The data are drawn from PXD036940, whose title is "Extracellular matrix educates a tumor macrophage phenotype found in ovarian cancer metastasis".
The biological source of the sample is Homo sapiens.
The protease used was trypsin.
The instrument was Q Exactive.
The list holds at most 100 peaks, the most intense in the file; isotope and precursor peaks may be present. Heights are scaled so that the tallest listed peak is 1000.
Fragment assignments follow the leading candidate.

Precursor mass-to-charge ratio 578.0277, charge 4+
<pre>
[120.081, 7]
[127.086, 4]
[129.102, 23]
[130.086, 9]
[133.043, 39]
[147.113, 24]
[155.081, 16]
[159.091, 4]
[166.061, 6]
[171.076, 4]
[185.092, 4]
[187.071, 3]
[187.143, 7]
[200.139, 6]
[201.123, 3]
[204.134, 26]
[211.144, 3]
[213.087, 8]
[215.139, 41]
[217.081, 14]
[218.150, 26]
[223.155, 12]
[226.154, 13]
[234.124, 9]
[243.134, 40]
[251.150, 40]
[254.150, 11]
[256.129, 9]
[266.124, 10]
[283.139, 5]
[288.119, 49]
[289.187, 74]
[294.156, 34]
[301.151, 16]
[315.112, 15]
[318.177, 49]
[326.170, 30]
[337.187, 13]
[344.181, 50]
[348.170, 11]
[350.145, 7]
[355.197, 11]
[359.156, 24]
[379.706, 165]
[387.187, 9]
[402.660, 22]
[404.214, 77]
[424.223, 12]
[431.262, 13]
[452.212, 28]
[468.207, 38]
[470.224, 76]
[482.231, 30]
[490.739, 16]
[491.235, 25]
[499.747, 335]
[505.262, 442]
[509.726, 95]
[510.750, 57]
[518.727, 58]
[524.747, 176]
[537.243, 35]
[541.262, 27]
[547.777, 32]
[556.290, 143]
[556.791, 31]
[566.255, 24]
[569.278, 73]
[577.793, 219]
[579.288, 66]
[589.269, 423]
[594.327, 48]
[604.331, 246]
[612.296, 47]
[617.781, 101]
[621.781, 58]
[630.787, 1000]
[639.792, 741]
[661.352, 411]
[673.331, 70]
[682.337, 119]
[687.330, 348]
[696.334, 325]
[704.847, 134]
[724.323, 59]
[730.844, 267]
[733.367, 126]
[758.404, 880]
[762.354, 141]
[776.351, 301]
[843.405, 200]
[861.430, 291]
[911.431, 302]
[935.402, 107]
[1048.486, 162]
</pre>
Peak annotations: 147.113: y1 | 218.150: y2 | 289.187: y3 | 404.214: y4 | 505.262: y5 | 604.331: y6 | 661.352: y7 | 758.404: y8 | 379.706: y8²⁺ | 243.134: b2 | 344.181: b3 | 594.327: b5 | 911.431: b8 | 1048.486: b9 | 524.747: b9²⁺ | 589.269: b10²⁺ | 639.792: b11²⁺ | 696.334: b12²⁺ | 776.351: b13²⁺ | 129.102: y1-H2O | 130.086: y1-NH3 | 200.139: y2-H2O | 201.123: y2-NH3 | 387.187: y4-NH3 | 294.156: y6-NH3²⁺ | 326.170: b3-H2O | 630.787: b11-H2O²⁺ | 687.330: b12-H2O²⁺ | 215.139: a2 | 127.086: int. PG-CO | 155.081: int. PG | 187.071: int. DA | 217.081: int. TD | 223.155: int. LH-CO | 251.150: int. LH | 254.150: int. PGV | 288.119: int. TDA | 315.112: int. C[Carbamidomethyl]PG | 355.197: int. PGVT | 359.156: int. TDAA | 470.224: int. PGVTD | 541.262: int. PGVTDA | 133.043: immonium C(cam)
Likeliest peptide: LETLHDAMHETLC[Carbamidomethyl]PGVTDAAK (0.99)
Mods: carbamidomethylation on C13
Backbone bonds with an ion: 16 of 20
Source protein: Collagen alpha-3(VI) chain (COL6A3, P12111)
Location: 1813-1833
Observed mass: 2308.082 Da
Specificity: one end was not made by the enzyme
Order not shown by the fragments: L1-E2, L4-H5, D6-M8